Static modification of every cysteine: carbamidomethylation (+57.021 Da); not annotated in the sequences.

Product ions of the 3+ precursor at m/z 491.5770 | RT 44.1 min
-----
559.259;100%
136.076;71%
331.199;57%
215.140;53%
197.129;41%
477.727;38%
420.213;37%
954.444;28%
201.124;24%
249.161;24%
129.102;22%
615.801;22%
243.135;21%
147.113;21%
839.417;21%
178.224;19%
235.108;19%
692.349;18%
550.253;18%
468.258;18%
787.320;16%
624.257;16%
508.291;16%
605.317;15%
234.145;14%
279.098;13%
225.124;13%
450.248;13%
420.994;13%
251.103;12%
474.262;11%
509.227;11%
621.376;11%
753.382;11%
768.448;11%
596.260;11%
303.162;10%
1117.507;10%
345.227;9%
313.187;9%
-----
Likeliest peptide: ELIYDFSHHPSK
ID confidence: confident, 99%
Could also be: none
Modifications: none
Formula: C68H97N17O20
Intensity explained: 75%
Backbone bonds with an ion: 10 of 11
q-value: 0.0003
Organism: Plasmodium berghei
Precursor neutral mass: 1471.709 Da
Residues the ladder does not order: E1-L2
Peak assignments: y1 +K = 147.11 | y2 +S = 234.15 | y3 +P = 331.20 | y4 +H = 468.26 | y5 +H = 605.32 | y5 2+ = 303.16 | y6 +S = 692.35 | y7 +F = 839.42 | y7 2+ = 420.21 | y8 +D = 954.44 | y8 2+ = 477.73 | y9 +Y = 1117.51 | y9 2+ = 559.26 | y10 2+ +I = 615.80 | b2 +EL = 243.14 | y1-H2O = 129.10 | y3-H2O = 313.19 | y4-H2O = 450.25 | y9-H2O 2+ = 550.25 | b2-H2O = 225.12 | a2 = 215.14 | FS internal = 235.11 | YD-CO internal = 251.10 | YD internal = 279.10 | FSHH internal = 509.23 | imm(Y) = 136.08

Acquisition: Source organism: Plasmodium berghei ANKA. Protein cleavage by trypsin. These spectra were measured on Orbitrap Fusion Lumos.